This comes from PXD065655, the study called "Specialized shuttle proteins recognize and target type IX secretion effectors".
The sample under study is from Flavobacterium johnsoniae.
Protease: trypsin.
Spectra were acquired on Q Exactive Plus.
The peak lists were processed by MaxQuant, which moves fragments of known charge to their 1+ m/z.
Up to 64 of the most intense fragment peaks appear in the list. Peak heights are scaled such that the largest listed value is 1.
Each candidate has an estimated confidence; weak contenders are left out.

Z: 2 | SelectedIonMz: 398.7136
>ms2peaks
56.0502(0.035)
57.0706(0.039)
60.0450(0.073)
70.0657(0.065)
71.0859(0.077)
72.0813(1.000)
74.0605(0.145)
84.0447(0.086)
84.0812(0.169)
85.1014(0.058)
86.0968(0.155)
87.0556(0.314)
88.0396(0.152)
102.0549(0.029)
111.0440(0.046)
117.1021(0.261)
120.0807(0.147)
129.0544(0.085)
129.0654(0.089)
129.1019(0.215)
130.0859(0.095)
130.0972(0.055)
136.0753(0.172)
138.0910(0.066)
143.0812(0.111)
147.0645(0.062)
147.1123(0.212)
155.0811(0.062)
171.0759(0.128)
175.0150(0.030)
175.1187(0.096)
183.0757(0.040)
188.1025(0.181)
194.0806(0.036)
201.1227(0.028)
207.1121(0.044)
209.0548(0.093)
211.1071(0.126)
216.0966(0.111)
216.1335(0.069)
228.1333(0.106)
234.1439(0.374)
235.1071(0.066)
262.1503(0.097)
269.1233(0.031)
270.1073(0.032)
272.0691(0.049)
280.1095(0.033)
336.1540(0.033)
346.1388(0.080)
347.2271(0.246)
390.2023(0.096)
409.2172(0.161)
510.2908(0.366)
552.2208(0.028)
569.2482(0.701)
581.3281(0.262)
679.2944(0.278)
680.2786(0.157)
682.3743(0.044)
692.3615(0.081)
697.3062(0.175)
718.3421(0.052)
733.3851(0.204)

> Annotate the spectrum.
y1+ +K at 147.1123; y2+ +S at 234.1439; y3+ +L at 347.2271; y4+ +Y at 510.2908; y5+ +A at 581.3281; y6+ +T at 682.3743; b2+ +NT at 216.0966; y1-H2O+ at 129.1019; y1-NH3+ at 130.0859; y2-H2O+ at 216.1335; b3-H2O+ at 269.1233; b3-NH3+ at 270.1073; a1+ at 87.0556; a2+ at 188.1025; parent-NH3++ at 390.2023; internal TAY at 336.1540; imm S at 60.0450; imm T at 74.0605; imm K-NH3 at 84.0812; imm L/I at 86.0968; imm Y at 136.0753

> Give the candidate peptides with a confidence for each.
  NTAYLSK - 99%

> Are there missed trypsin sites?
No, none.